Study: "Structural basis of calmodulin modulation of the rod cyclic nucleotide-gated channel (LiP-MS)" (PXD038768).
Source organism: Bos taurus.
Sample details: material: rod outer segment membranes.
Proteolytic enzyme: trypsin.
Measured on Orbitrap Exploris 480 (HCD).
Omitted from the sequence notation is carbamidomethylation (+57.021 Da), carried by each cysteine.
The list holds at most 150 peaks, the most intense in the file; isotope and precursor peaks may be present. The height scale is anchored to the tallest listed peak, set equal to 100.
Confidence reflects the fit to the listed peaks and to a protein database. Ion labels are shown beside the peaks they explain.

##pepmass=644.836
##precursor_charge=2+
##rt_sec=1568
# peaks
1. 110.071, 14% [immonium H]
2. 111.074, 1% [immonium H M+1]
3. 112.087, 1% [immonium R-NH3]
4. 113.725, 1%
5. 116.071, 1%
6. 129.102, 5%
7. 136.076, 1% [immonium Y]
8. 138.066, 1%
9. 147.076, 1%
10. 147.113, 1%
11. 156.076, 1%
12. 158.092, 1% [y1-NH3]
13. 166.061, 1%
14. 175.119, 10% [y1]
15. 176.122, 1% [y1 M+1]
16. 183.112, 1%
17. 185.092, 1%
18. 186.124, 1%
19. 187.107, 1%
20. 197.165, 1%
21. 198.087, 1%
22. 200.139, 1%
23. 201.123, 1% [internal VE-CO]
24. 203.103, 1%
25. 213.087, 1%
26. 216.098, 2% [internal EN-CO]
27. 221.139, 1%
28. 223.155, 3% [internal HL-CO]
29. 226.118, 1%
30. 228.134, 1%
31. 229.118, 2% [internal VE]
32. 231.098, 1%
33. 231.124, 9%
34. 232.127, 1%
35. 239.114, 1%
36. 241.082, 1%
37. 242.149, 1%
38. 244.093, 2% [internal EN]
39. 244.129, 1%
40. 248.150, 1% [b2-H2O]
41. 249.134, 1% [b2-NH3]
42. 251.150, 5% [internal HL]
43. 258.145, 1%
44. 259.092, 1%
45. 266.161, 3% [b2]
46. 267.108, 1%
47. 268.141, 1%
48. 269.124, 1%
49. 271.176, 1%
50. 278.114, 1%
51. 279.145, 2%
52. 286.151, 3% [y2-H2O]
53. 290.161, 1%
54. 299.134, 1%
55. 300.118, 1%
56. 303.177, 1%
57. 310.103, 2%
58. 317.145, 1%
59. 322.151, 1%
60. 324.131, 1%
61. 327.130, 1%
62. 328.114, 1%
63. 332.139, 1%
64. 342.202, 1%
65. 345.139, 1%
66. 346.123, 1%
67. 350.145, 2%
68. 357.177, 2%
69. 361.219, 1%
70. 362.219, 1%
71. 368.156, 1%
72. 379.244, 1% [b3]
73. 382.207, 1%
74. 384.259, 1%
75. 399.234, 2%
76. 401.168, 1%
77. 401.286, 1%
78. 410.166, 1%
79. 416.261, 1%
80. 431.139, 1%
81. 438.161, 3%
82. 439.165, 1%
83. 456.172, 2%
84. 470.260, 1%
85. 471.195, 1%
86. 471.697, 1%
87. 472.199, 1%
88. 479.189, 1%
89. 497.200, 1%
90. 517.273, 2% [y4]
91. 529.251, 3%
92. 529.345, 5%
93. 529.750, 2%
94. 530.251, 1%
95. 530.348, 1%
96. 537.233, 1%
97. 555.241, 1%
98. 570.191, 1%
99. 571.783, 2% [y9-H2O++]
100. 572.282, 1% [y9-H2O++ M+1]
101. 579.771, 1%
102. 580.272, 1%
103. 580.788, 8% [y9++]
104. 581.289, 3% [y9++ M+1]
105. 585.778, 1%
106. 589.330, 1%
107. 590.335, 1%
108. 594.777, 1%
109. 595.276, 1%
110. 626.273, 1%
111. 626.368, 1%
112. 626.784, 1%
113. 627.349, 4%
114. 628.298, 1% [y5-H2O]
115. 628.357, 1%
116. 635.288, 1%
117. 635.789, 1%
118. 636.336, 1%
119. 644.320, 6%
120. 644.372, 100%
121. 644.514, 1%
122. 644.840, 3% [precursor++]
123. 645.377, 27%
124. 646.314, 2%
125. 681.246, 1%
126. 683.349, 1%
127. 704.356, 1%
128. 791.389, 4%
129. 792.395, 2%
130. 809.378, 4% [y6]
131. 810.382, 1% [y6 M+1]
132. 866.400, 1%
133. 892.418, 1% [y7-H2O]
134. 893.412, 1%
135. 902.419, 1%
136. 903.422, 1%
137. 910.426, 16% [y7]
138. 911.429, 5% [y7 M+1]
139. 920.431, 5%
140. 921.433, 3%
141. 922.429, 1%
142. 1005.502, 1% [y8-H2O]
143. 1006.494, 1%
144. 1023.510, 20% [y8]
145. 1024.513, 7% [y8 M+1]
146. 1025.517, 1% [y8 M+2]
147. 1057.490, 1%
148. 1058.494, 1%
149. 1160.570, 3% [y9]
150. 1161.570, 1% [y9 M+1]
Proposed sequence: KHLTYENVER (prob. 0.99)
Modifications: none
Elemental formula: C56H89N17O18
Theoretical neutral mass: 1287.6571 Da
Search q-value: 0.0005
Neutral mass: 1287.657 Da
Residues the ladder does not order: Y5-E6, N7-E9